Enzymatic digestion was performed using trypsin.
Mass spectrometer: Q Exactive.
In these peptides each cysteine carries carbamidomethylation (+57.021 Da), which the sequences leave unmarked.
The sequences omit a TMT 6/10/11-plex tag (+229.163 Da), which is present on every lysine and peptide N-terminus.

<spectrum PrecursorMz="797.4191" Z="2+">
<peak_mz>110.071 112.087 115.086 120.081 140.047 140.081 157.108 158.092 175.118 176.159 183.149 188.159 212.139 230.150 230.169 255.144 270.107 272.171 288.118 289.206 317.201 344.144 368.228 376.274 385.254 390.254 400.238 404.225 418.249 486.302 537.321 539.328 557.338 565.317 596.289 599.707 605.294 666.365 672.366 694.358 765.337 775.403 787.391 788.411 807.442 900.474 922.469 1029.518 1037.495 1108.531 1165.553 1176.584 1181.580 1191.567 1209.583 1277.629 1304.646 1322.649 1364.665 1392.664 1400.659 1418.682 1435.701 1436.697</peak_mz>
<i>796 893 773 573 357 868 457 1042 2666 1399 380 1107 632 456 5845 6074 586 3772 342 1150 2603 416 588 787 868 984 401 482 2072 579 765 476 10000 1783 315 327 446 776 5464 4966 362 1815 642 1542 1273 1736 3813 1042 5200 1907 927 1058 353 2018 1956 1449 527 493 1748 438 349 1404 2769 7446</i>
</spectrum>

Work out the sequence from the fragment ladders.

Precursor (2+) at m/z 797.4191: neutral mass 1592.824 Da.

Starting from water plus a proton (19.018), the y series reads from the C-terminus:
y1 175.118: +156.100 = R
y2 272.171: +97.053 = P
y3 385.254: +113.083 = L/I
y4 486.302: +101.048 = T
y5 557.338: +71.036 = A
y6 672.366: +115.028 = D
y7 787.391: +115.025 = D
y8 900.474: +113.083 = L/I
y9 1029.518: +129.044 = E
y10 1176.584: +147.066 = F
y11 1277.629: +101.045 = T
From the end of the y ladder to the whole peptide (MH+): 316.20 = S with the terminal +229.16

b-ion ladder, read starting at the N-terminus, from a single proton (1.007):
b1 317.201: +316.194 = S with the terminal +229.16
b2 418.249: +101.048 = T
b3 565.317: +147.068 = F
b4 694.358: +129.041 = E
b5 807.442: +113.084 = L/I
b6 922.469: +115.027 = D
b7 1037.495: +115.026 = D
b8 1108.531: +71.036 = A
b9 1209.583: +101.052 = T
Remaining mass between the last b ion and MH+ - H2O: 366.24 = a gap of unknown composition

The matched peptide reads STFELDDATLPR and has a calculated mass of 1592.825 Da. These steps cannot tell L from I.

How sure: 99%
Fragment assignments: 175.12 [y1]; 272.17 [y2]; 385.25 [y3]; 486.30 [y4]; 557.34 [y5]; 672.37 [y6]; 787.39 [y7]; 900.47 [y8]; 1029.52 [y9]; 1176.58 [y10]; 1277.63 [y11]; 317.20 [b1]; 418.25 [b2]; 565.32 [b3]; 694.36 [b4]; 807.44 [b5]; 922.47 [b6]; 1037.50 [b7]; 1108.53 [b8]; 1209.58 [b9]; 157.11 [y1-H2O]; 158.09 [y1-NH3]; 255.14 [y2-NH3]; 368.23 [y3-NH3]; 539.33 [y5-H2O]; 400.24 [b2-H2O]; 1191.57 [b9-H2O]; 1304.65 [b10-H2O]; 289.21 [a1]; 390.25 [a2]; 537.32 [a3]; 666.37 [a4]; 1181.58 [a9]; 788.41 [precursor-H2O^2]; 270.11 [internal DAT-H2O]; 288.12 [internal DAT]; 344.14 [internal LDD]; 112.09 [imm. R-NH3]; 120.08 [imm. F]; 230.17 [intact tag]